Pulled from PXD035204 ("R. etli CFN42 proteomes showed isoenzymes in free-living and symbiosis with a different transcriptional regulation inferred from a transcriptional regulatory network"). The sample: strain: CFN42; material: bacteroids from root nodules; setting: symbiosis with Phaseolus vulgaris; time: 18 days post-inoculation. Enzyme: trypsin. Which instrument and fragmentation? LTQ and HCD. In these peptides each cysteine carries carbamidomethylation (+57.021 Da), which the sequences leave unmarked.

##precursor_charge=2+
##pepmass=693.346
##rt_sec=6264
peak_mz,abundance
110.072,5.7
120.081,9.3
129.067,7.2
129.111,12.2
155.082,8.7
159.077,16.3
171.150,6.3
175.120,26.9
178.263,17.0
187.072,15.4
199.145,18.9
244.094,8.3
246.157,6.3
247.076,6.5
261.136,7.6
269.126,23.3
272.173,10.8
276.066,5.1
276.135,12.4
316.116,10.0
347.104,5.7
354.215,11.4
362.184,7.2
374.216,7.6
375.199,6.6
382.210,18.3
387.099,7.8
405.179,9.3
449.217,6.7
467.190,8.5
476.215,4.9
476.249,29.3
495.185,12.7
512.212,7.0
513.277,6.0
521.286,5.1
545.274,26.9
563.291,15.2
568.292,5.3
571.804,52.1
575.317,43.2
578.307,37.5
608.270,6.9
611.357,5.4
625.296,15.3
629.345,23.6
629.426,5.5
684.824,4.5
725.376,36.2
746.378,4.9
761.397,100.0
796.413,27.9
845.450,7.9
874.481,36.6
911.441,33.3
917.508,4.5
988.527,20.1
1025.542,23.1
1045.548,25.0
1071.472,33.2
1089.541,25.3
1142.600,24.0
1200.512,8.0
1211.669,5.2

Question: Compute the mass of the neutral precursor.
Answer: 1384.677 Da [(m/z − 1.00728) × 2].

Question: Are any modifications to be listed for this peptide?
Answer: Modifications to report: none.

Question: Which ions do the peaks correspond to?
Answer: 175.120 y1 +R; 375.199 y3 +AE; 476.249 y4 +T; 575.317 y5 +V; 761.397 y6 +W; 874.481 y7 +L; 988.527 y8 +N; 1045.548 y9 +G; 1142.600 y10 +P; 571.804 y10²⁺; 129.067 b2 +AG; 244.094 b3 +D; 512.212 b6 +PGN; 625.296 b7 +L; 563.291 y10-NH3²⁺; 495.185 b6-NH3; 608.270 b7-NH3; 155.082 int(PG); 269.126 int(PGN); 382.210 int(PGNL); 568.292 int(PGNLW)

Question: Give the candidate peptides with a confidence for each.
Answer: AGDPGNLWVTAER (0.99)
Another precursor seems to contribute: DAECDAFGFQAR, charge 2, m/z 693.79; its peaks: 187.072 b2; 246.157 y2; 316.116 b3; 374.216 y3; 521.286 y4; 578.307 y5; 725.376 y6; 796.413 y7; 911.441 y8; 1071.472 y9; 1200.512 y10